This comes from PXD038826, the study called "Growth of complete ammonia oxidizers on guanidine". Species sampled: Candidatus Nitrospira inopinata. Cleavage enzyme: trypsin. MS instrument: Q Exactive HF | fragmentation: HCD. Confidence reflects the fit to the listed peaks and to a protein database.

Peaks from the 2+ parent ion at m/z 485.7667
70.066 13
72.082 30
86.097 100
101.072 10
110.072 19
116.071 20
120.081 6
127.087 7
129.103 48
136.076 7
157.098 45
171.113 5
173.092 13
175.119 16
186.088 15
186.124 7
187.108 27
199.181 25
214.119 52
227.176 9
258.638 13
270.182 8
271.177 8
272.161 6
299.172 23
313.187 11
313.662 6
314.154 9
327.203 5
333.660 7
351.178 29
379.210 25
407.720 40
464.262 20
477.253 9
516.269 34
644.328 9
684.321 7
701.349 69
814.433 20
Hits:
#1 (carb)-LLGQHGFR | 0.90
Molecular formula: C43H67N15O11
Theoretical neutral mass: 969.5144 Da
Precursor mass error: +4.5 ppm
Intensity explained: 68%
Backbone bonds with an ion: 6 of 7
From protein: Multifunctional NAD(FAD)-dependent oxidoreductase/hodanese domain-/SirA-like redox domain/Peroxiredoxin domain-containing protein (NITINOP_0623, A0A0S4KR04)
Protein positions: 531-538
Species: Candidatus Nitrospira
Observed mass: 969.519 Da
Ions assigned: 86.097 [Imm-L/I]; 101.072 [Imm-Q]; 110.072 [Imm-H]; 120.081 [Imm-F]; 129.103 [a1]; 157.098 [b1]; 171.113 [int(LG)]; 175.119 [y1]; 186.088 [int(GQ)]; 258.638 [y4²⁺]; 270.182 [b2]; 299.172 [int(LGQ)]; 314.154 [y5-NH3²⁺]; 327.203 [b3]; 351.178 [y6²⁺]; 379.210 [y3]; 407.720 [y7²⁺]; 477.253 [prec-NH3²⁺]; 516.269 [y4]; 644.328 [y5]; 684.321 [y6-NH3]; 701.349 [y6]; 814.433 [y7]